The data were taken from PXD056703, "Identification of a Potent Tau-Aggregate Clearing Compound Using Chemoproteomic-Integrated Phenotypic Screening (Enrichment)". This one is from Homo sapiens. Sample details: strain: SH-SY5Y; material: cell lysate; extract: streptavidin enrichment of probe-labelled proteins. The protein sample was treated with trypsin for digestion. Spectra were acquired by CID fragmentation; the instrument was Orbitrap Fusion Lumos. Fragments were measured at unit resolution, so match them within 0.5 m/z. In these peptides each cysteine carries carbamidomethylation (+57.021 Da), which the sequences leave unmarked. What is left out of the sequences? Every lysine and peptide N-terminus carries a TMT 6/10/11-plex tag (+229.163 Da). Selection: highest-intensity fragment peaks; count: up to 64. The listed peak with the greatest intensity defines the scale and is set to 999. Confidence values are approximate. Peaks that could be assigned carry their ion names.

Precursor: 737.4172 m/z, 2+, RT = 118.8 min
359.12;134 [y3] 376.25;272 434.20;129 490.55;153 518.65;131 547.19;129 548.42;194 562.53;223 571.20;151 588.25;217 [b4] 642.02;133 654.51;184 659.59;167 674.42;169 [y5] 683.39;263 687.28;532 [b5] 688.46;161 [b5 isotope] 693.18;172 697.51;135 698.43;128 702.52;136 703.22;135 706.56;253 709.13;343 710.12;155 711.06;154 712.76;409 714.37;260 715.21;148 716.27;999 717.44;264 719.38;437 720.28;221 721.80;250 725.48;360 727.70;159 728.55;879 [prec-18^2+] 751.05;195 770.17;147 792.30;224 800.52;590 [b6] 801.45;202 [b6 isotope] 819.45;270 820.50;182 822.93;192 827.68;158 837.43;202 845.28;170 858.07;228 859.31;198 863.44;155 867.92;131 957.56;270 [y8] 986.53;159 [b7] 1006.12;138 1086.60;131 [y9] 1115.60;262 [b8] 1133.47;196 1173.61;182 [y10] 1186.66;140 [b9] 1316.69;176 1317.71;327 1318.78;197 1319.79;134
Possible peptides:
#1 ASEAVLWEALR | 99%
Modifications: only the fixed ones; Calculated monoisotopic mass: 1472.8190 Da; Error: +0.6 ppm; Explained intensity: 27%; Backbone bonds with an ion: 9 of 10; Observed mass: 1472.820 Da